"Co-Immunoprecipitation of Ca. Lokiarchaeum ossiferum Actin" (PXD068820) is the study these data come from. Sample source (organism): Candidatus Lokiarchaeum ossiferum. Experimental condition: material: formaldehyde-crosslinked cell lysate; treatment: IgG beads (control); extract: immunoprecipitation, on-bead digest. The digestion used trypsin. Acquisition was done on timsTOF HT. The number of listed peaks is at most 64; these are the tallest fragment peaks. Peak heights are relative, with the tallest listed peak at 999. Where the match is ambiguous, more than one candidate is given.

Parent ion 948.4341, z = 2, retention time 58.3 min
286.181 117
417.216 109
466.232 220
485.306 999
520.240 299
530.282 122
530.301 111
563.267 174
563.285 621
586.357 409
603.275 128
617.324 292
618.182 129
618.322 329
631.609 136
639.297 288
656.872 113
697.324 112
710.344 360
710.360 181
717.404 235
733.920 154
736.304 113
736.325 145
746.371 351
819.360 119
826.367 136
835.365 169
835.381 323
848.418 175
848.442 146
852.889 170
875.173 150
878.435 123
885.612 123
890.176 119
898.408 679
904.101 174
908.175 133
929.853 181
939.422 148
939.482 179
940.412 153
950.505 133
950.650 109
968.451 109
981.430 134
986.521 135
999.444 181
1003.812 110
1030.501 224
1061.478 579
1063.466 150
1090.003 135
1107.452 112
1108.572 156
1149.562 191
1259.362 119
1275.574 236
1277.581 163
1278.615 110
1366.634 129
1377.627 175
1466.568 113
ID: INYETDVYGMFPDFGK (99%)
Mods: none
Precursor mass error: +4.7 ppm
Matched intensity: 30%
Bonds covered: 8 of 15
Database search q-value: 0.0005
Protein match: Crotonobetainyl-CoA reductase (NEF87_000713, A0ABY6HLN8)
Order not shown by the fragments: I1-E4, G9-M10, D13-K16
Marked peaks: 466.232 y4, 520.240 b4, 563.285 y5, 603.275 b5-H2O, 710.344 y6, 736.325 b6, 826.367 y14-NH3++, 835.381 b7, 898.408 y8, 939.422 p-H2O++, 981.430 b8-NH3, 1061.478 y9, 1275.574 y11
Likely co-fragmented peptide: IATMISEAETMMTPLQK, 2+, precursor 947.97. Ions: 417.216 b4, 485.306 y4, 530.301 b5, 586.357 y5, 746.371 b7, 848.442 y7, 1149.562 y10, 1278.615 y11